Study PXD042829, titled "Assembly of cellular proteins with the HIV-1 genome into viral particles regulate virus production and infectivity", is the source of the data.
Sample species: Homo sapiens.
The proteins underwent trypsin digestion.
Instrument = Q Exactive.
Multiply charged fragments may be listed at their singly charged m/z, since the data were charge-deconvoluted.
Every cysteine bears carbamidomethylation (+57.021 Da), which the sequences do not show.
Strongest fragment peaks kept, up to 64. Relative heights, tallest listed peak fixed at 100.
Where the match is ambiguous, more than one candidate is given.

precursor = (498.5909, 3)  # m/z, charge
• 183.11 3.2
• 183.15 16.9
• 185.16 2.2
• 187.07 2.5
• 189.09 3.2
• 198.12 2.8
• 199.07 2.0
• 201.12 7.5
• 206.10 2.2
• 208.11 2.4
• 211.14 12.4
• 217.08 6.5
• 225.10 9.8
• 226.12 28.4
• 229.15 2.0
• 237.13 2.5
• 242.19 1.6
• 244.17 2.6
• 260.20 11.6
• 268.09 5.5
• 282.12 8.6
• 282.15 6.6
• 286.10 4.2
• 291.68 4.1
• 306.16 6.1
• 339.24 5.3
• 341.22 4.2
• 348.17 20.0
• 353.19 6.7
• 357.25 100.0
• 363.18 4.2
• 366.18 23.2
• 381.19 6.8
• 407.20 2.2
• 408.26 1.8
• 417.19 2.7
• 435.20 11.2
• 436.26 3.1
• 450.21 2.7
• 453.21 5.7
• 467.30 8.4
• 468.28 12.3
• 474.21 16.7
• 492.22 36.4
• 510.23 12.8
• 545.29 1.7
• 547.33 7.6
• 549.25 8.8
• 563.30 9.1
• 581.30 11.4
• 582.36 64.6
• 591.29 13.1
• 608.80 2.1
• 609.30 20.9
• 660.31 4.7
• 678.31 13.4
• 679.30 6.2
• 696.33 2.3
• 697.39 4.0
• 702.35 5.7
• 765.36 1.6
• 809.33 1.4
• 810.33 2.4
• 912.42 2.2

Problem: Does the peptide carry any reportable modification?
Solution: No, there is none to report.

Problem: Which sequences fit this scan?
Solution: EVHSGVSTDPQPLK, 0.99

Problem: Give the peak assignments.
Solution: internal PL-CO at 183.15; internal ST at 189.09; internal PQ-CO at 198.12; internal TD-H2O at 199.07; a2 at 201.12; internal PL at 211.14; internal TD at 217.08; internal HS at 225.10; internal PQ at 226.12; internal VH at 237.13; y2-H2O at 242.19; y2 at 260.20; internal HSG at 282.12; y5 2+ at 291.68; y3-H2O at 339.24; b3-H2O at 348.17; y3 at 357.25; b3 at 366.18; internal VHSG at 381.19; b4-H2O at 435.20; internal PQPL at 436.26; b4 at 453.21; y4-H2O at 467.30; y4-NH3 at 468.28; b5-H2O at 492.22; b5 at 510.23; a6 at 581.30; y5 at 582.36; b6-H2O at 591.29; b6 at 609.30; b7 at 696.33; y6 at 697.39